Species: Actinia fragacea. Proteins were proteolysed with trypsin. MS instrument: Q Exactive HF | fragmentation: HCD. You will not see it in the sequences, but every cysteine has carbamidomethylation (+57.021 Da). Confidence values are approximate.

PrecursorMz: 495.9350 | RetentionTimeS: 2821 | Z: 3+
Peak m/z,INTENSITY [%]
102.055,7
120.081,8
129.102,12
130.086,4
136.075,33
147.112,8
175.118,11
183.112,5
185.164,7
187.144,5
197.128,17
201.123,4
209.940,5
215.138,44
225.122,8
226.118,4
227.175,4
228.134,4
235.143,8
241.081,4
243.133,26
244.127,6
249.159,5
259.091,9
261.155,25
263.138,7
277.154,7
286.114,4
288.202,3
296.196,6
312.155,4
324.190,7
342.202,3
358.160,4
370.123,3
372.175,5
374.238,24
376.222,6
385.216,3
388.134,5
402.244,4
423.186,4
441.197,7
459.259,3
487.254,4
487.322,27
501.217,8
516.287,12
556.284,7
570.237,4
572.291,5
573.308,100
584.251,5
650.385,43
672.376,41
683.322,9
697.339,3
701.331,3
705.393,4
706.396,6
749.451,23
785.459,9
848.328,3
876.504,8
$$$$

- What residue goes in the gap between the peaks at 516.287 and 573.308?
  Gap 57.021: glycine (G), residue mass 57.021.

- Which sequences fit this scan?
  LEEEVTLVGNNLR
ID confidence: 99%

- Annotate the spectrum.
  175.118 y1, 288.202 y2, 402.244 y3, 516.287 y4, 573.308 y5, 672.376 y6, 785.459 y7, 243.133 b2, 372.175 b3, 501.217 b4, 701.331 b6, 385.216 y3-NH3, 556.284 y5-NH3, 225.122 b2-H2O, 683.322 b6-H2O, 215.138 a2, 183.112 int(VT-H2O), 201.123 int(VT), 228.134 int(NL), 241.081 int(EE-H2O), 259.091 int(EE), 286.114 int(GNN), 358.160 int(EEV), 370.123 int(EEE-H2O), 388.134 int(EEE), 102.055 imm E